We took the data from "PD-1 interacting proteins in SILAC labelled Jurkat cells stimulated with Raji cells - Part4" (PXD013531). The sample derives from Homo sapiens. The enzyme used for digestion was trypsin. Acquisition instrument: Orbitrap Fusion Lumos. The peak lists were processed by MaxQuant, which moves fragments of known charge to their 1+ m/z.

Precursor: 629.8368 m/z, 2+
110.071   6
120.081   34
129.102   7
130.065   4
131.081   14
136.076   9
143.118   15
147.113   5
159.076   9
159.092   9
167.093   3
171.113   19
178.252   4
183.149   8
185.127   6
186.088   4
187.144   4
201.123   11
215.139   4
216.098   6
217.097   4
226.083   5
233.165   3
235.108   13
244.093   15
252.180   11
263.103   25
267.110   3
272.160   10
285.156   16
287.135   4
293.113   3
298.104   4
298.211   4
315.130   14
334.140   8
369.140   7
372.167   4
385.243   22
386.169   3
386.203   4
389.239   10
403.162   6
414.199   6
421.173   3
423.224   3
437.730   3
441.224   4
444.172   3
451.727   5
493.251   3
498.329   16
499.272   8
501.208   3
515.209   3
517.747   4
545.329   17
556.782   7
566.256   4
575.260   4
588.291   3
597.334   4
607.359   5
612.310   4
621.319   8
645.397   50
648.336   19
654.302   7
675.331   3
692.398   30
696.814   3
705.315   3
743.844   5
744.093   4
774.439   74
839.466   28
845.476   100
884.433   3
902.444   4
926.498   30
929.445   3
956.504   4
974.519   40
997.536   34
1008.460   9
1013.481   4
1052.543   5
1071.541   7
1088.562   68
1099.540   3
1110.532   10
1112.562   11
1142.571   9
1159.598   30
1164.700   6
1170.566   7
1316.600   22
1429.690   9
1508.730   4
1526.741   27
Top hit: VANEAEFILSR(+10)
Certainty: 99%
Chemical formula: C49[13C]6H89N11[15N]4O18
Calculated mass: 1257.6593 Da
Precursor error: -0.2 ppm
Intensity explained: 51%
Bond coverage: 10 of 10
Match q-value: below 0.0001
Observed mass: 1257.659 Da
Residues the ladder does not order: none
Peak annotations: 845.476 (y7); 774.439 (y6); 1088.562 (y9); 645.397 (y5); 974.519 (y8); 120.081 (F immonium); 1159.598 (y10); 385.243 (y3); 171.113 (b2); 498.329 (y4); 285.156 (b3); 143.118 (a2); 244.093 (internal-NE); 315.130 (internal-ANE); 201.123 (internal-LS); 272.160 (y2); 1142.571 (y10-NH3); 621.319 (p-NH3++); 1071.541 (y9-NH3); 414.199 (b4); 185.127 (y1); 216.098 (internal-NE-CO); 226.083 (internal-NE-H2O); 186.088 (internal-AN); 386.203 (a4); 956.504 (y8-H2O); 386.169 (internal-ANEA); 444.172 (internal-NEAE)